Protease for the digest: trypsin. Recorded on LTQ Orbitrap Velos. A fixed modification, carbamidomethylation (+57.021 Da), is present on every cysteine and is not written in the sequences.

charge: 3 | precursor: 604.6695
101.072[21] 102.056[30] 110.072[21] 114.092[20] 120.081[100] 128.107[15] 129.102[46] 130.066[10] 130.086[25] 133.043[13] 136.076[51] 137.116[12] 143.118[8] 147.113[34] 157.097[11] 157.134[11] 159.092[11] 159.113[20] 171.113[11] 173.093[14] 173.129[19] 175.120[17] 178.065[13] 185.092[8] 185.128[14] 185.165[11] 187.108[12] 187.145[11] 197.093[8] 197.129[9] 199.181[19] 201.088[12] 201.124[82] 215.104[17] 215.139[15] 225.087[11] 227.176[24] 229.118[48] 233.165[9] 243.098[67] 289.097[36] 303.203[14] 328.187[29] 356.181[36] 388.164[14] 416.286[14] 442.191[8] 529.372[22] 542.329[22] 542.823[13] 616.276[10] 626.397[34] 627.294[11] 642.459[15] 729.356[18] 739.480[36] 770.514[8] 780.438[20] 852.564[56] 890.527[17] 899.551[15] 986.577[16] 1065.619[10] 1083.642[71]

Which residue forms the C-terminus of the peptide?
It is lysine (K).

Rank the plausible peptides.
DLVCQLPSEQLLLGVK
Estimated confidence: very high, 99%

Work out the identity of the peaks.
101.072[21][imm(Q)] 102.056[30][imm(E)] 110.072[21][none] 114.092[20][none] 120.081[100][none] 128.107[15][none] 129.102[46][y1-H2O] 130.066[10][none] 130.086[25][y1-NH3] 133.043[13][imm(C(cam))] 136.076[51][none] 137.116[12][none] 143.118[8][none] 147.113[34][y1] 157.097[11][none] 157.134[11][none] 159.092[11][none] 159.113[20][none] 171.113[11][none] 173.093[14][none] 173.129[19][none] 175.120[17][none] 178.065[13][none] 185.092[8][none] 185.128[14][none] 185.165[11][none] 187.108[12][none] 187.145[11][none] 197.093[8][none] 197.129[9][none] 199.181[19][none] 201.088[12][none] 201.124[82][a2] 215.104[17][none] 215.139[15][none] 225.087[11][none] 227.176[24][none] 229.118[48][b2] 233.165[9][none] 243.098[67][none] 289.097[36][none] 303.203[14][y3] 328.187[29][b3] 356.181[36][none] 388.164[14][internal VCQ] 416.286[14][y4] 442.191[8][internal PSEQ] 529.372[22][y5] 542.329[22][y10^2+] 542.823[13][none] 616.276[10][b5] 626.397[34][none] 627.294[11][none] 642.459[15][y6] 729.356[18][b6] 739.480[36][none] 770.514[8][y7] 780.438[20][none] 852.564[56][none] 890.527[17][none] 899.551[15][y8] 986.577[16][none] 1065.619[10][none] 1083.642[71][y10]

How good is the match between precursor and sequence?
The mass error is +0.2 ppm, as the calculated m/z is 604.6694.